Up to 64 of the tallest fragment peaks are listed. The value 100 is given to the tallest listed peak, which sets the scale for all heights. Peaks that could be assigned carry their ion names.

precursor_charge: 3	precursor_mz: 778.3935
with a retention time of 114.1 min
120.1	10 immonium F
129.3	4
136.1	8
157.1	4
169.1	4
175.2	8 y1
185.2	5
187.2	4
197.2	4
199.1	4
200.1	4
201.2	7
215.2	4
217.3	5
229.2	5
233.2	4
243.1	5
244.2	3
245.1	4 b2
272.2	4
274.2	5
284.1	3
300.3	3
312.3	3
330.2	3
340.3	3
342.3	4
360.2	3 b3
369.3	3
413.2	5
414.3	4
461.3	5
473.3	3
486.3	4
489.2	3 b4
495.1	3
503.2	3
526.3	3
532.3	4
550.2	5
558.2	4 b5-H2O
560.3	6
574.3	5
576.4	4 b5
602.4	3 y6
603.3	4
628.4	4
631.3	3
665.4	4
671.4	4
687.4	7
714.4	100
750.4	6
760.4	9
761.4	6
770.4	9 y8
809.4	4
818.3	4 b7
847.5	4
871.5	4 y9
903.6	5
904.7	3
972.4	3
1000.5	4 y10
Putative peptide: (+26)-AFDESIEIGVM(ox)VETPAAATIAR (0.85)
Calculated monoisotopic mass: 2332.1621 Da | Precursor error: -1.5 ppm | Explained intensity: 16% | Backbone bonds with an ion: 10 of 21 | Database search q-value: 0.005

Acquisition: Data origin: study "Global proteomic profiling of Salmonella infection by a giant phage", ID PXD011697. Experimental condition: organism: Salmonella enterica serovar Typhimurium; material: cells; medium: M9CA medium with glucose. The proteins underwent trypsin digestion. Mass spectrometer used: Orbitrap Fusion Lumos. Expect fragment mass errors of up to 0.5 m/z.